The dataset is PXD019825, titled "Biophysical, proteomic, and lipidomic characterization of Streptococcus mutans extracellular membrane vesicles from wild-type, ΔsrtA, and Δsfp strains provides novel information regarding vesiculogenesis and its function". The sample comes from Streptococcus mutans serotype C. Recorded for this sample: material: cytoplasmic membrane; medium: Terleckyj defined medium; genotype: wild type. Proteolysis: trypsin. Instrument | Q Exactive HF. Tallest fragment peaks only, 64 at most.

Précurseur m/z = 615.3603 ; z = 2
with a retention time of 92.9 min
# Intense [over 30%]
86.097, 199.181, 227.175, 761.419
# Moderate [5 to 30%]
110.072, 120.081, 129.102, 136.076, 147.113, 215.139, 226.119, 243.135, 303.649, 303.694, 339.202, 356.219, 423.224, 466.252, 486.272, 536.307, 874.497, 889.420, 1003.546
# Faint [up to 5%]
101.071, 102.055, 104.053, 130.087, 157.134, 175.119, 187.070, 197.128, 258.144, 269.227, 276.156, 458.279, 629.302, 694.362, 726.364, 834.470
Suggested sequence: IIEIPQLFEK (very high)
Calculated mass: 1228.7067 Da; Error: -0.6 ppm; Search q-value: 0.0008; Order not fixed by the main ion series: P5-Q6
Peak labels: 86.097 is L/I immonium; 101.071 is Q immonium; 102.055 is E immonium; 120.081 is F immonium; 129.102 is y1-H2O+; 130.087 is y1-NH3+; 147.113 is y1+; 199.181 is a2+; 215.139 is int. IE-CO; 226.119 is int. PQ; 227.175 is b2+; 243.135 is int. IE; 258.144 is y2-H2O+; 276.156 is y2+; 339.202 is int. IPQ; 356.219 is b3+; 423.224 is y3+; 486.272 is int. PQLF; 536.307 is y4+; 761.419 is y6+; 874.497 is y7+; 1003.546 is y8+